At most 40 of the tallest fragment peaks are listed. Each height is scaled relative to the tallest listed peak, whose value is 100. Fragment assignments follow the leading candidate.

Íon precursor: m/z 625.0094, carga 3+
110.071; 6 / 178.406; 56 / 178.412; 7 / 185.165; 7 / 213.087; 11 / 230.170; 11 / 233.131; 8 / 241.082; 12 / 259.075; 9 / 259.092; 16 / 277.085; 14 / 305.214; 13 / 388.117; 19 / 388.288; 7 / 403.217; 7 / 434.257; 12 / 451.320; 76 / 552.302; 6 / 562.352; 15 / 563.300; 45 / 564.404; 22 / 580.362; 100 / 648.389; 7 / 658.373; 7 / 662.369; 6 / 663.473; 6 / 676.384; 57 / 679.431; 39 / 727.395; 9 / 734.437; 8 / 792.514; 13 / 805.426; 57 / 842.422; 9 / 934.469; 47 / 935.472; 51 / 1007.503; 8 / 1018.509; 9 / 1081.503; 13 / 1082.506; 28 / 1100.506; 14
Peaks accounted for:
y(2)	580.36
y(1)	451.32
b(4)	805.43
b(3)	676.38
b(5) 13C	935.47
b(5)	934.47
b(2)	563.30
y(3)	679.43
int EE	259.09
y(2)-H2O	562.35
int EM[Oxidation]	277.09
y(4)	792.51
b(6)	1081.50
tag ion	305.21
b(1)	434.26
int EE-H2O	241.08
int EM[Oxidation]-H2O	259.08
a(3)	648.39
b(3)-H2O	658.37
Sequence: [TMTpro]-EELEEM[Oxidation]LVEK[TMTpro]
Assignment confidence: high, 99%
PTMs: a TMTpro tag on the N-terminus, oxidation on M6 and a TMTpro tag on K10 | Matched intensity: 70% | Backbone bonds with an ion: 9 of 9 | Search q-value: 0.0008 | Taxon: Homo sapiens

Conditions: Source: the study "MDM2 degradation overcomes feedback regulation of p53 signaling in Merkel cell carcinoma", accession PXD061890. The sample was prepared from Homo sapiens. Digestion enzyme: trypsin. Tandem mass spectra were obtained on Orbitrap Fusion Lumos by means of HCD fragmentation.